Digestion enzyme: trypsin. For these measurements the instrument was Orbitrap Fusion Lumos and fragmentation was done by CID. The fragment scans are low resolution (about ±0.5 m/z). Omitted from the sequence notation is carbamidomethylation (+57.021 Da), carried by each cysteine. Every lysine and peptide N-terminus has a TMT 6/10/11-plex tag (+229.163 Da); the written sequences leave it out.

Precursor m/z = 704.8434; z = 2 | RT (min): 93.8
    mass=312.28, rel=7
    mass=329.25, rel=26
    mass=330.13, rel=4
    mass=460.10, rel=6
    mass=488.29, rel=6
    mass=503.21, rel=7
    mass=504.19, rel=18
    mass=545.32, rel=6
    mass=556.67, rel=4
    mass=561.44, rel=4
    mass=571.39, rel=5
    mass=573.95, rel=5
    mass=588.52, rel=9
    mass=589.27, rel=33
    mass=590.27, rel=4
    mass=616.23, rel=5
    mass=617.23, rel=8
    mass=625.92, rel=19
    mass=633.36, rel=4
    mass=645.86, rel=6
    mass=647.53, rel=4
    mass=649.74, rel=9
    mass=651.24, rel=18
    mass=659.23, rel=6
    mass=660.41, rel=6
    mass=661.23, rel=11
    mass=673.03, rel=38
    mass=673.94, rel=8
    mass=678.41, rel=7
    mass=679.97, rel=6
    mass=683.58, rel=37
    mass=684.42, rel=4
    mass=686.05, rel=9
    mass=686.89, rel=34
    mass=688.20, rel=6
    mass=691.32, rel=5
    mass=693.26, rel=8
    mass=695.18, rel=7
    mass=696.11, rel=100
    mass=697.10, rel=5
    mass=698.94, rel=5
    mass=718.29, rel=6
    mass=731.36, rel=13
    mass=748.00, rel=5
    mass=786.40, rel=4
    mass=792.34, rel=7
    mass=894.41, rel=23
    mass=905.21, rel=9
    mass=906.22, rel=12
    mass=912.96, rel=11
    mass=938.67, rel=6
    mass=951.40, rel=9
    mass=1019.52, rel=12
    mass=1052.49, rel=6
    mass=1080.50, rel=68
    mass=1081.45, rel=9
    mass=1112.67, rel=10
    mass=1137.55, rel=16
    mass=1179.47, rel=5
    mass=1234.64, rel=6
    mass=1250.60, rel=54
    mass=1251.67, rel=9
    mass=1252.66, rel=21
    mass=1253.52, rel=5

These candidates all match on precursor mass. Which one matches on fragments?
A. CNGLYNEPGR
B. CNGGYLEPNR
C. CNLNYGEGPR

CNLNYGEGPR, choice C.

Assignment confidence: very high, 99%
What each peak is: 329.25 is y3 | 504.19 is b2 | 589.27 is a3 | 617.23 is b3 | 661.23 is y6-NH3 | 678.41 is y6 | 696.11 is precursor-H2O 2+ | 731.36 is b4 | 792.34 is y7 | 894.41 is b5 | 951.40 is b6 | 1019.52 is y9 | 1052.49 is a7 | 1080.50 is b7 | 1081.45 is b7 13C | 1137.55 is b8 | 1234.64 is b9